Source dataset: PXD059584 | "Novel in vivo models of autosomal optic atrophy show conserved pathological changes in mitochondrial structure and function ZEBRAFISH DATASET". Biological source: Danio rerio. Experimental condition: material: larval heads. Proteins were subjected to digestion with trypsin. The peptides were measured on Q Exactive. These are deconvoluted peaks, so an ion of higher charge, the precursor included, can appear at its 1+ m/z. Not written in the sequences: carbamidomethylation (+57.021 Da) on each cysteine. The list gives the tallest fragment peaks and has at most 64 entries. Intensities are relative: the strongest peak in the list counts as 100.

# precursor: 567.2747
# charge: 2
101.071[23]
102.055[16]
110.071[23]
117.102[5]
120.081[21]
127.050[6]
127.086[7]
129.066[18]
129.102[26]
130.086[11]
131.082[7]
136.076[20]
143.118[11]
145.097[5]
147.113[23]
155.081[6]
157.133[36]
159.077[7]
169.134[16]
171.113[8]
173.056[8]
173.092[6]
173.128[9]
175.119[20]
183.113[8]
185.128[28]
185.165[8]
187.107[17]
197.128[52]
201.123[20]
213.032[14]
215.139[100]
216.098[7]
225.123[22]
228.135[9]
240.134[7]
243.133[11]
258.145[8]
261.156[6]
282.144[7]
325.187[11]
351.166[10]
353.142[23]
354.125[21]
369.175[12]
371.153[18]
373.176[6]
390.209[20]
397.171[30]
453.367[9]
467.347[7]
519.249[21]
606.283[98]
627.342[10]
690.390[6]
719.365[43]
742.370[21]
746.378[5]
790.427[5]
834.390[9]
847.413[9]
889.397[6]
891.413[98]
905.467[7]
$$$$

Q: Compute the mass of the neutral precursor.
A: First m/z − 1.00728, then × 2: 1132.535 Da.

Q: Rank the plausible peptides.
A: {"EIGDISESGAR": 0.99}

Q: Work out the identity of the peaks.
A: 215.139 is a2, 606.283 is y6, 891.413 is y9, 719.365 is y7, 397.171 is b4-H2O, 101.071 is internal GA-CO, 225.123 is b2-H2O, 519.249 is y5, 390.209 is y4, 175.119 is y1, 201.123 is internal IS, 129.066 is internal GA, 102.055 is a1, 243.133 is b2, 143.118 is internal IG-CO, 834.390 is y8, 173.128 is internal IS-CO, 171.113 is internal IG, 173.056 is internal GD, 183.113 is internal IS-H2O, 282.144 is b3-H2O, 216.098 is internal SGA

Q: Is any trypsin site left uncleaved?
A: No missed cleavages.

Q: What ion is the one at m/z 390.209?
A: m/z 390.209, ion y4, the last 4 residues (SGAR), charge 1+.

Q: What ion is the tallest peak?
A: Ion: a2. m/z: 215.139. Corresponds to the first 2 residues (EI), charge 1+, minus CO.

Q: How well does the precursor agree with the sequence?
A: Compared with the calculated m/z (567.2753), the error amounts to -1.0 ppm.